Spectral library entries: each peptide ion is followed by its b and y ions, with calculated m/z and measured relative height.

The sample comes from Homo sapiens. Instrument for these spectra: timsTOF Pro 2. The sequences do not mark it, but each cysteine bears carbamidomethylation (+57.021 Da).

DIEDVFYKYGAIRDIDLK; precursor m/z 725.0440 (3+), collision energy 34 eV
229.118	476	b2
260.197	580	y2
358.161	209	b3
375.224	342	y3
473.188	647	b4
488.308	400	y4
572.256	628	b5
582.325	780	y10++
603.335	333	y5
646.372	438	y11++
719.325	124	b6
727.904	247	y12++
759.436	476	y6
785.899	285	b13++
801.438	238	y13++
843.412	390	b14++
850.972	419	y14++
882.388	485	b7
899.954	238	b15++
908.486	266	y15++
957.468	704	b16++
973.007	999	y16++
1000.579	409	y9
1014.010	219	b17++
1163.642	209	y10
1173.546	114	b9
1454.800	390	y12
1601.869	228	y13

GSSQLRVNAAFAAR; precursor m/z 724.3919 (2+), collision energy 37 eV
473.235	396	b5
606.336	999	y6
629.337	344	b6
720.379	637	y7
728.405	482	b7
819.447	964	y8
984.522	362	b10
1202.628	224	b12
1273.665	396	b13

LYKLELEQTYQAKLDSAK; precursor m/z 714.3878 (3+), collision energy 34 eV
277.155	548	b2
305.182	118	y3
331.198	107	y6++
405.250	247	b3
420.209	494	y4
512.277	140	y9++
518.334	709	b4
533.293	999	y5
559.808	107	b9++
562.801	483	y10++
626.830	967	y11++
641.340	290	b10++
647.376	301	b5
661.388	247	y6
691.352	494	y12++
732.425	333	y7
747.894	247	y13++
760.460	247	b6
804.935	365	b13++
812.415	118	y14++
860.484	548	y8
861.477	290	b14++
868.957	494	y15++
889.503	118	b7
918.991	269	b15++
933.004	526	y16++
1014.536	548	y17++
1017.562	247	b8
1023.547	387	y9
1118.609	129	b9
1124.595	118	y10
1252.653	301	y11

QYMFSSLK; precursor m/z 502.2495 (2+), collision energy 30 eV
260.197	678	y2
347.229	714	y3
434.261	749	y4
581.329	999	y5
712.370	500	y6

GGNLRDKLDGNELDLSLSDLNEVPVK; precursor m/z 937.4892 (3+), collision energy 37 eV
343.234	999	y3
442.302	284	y4
485.259	484	b9++
498.278	158	b5
513.770	494	b10++
557.311	158	y10++
571.345	305	y5
635.313	137	b12++
685.388	410	y6
691.855	116	b13++
749.368	263	b14++
798.472	463	y7
805.910	610	b15++
913.499	410	y8
921.478	147	y17++
969.511	242	b9
1000.531	294	y9
1006.998	284	b19++
1026.533	105	b10
1113.615	273	y10
1200.647	105	y11
1234.617	505	b23++
1235.145	463	y22++
1313.731	126	y12
1428.758	116	y13

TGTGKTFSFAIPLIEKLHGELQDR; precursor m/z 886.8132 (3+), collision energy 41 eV
260.124	549	b3
445.241	637	b5
499.751	437	b10++
531.289	562	y4
546.288	837	b6
548.299	450	y9++
612.820	450	y10++
669.362	400	y11++
693.357	450	b7
717.353	500	y6
717.903	275	b14++
774.431	537	y13++
780.389	287	b8
782.424	450	b15++
854.411	712	y7
903.014	400	b17++
927.457	712	b9
940.025	312	y16++
967.496	262	y8
971.543	437	b18++
983.541	500	y17++
1107.599	999	y19++
1111.578	125	b11
1337.717	175	y11
1547.854	537	y13

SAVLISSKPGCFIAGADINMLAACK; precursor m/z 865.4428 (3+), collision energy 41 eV
159.076	211	b2
258.145	923	b3
307.143	342	y2
347.175	171	y6++
371.229	999	b4
378.181	808	y3
442.266	179	b9++
449.218	760	y4
484.313	820	b5
518.252	96	y9++
550.792	103	b11++
553.770	310	y10++
562.302	458	y5
571.345	92	b6
582.281	84	y11++
624.326	179	b12++
658.377	96	b7
674.342	40	y13++
693.342	482	y6
716.387	247	b14++
780.416	175	b16++
786.472	203	b8
807.385	466	y7
894.472	299	b18++
904.928	342	y17++
920.469	330	y8
951.493	135	b19++
968.976	211	y18++
1012.492	100	y19++
1017.013	155	b20++
1035.496	660	y9
1056.008	402	y20++
1073.555	44	b21++
1100.577	167	b11
1106.533	56	y10
1112.550	406	y21++
1163.555	911	y11
1169.092	307	y22++
1218.626	163	y23++
1234.592	963	y12
1247.645	235	b12
1347.676	207	y13
1360.729	52	b13
1431.766	195	b14
1494.744	84	y14
1559.825	44	b16
1654.775	40	y15
1674.852	40	b17

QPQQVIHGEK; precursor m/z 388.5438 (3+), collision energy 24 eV
292.164	999	y5++
333.177	451	y3
354.177	644	b3
470.236	161	y4
518.283	161	y9++
583.320	338	y5
682.388	403	y6